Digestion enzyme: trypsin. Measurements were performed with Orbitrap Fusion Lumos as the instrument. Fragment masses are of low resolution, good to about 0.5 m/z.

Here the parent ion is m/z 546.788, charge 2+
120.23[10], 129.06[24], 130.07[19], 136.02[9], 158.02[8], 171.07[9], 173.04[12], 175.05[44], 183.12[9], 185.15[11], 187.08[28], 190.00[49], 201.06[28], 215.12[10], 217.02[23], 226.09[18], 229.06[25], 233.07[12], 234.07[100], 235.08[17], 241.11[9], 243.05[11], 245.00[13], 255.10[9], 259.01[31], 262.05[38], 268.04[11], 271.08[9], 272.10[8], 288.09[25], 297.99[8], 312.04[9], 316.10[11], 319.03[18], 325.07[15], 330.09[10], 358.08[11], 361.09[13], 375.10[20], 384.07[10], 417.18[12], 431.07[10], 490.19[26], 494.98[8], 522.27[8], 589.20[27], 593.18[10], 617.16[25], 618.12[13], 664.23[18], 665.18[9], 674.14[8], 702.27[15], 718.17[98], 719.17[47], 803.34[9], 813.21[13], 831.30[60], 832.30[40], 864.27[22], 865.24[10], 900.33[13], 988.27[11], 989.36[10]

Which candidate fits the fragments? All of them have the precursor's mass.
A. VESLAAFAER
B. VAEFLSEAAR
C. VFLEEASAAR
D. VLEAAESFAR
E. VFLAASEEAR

A: VESLAAFAER.

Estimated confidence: probable
Peak identities:
* 158.02 = y1-NH3
* 175.05 = y1
* 201.06 = a2
* 229.06 = b2
* 288.09 = a3
* 297.99 = b3-H2O
* 316.10 = b3
* 358.08 = y3-NH3
* 375.10 = y3
* 522.27 = y4
* 593.18 = y5
* 664.23 = y6
* 665.18 = y6 M+1
* 718.17 = b7
* 719.17 = b7 M+1
* 864.27 = y8
* 865.24 = y8 M+1
* 900.33 = b9-H2O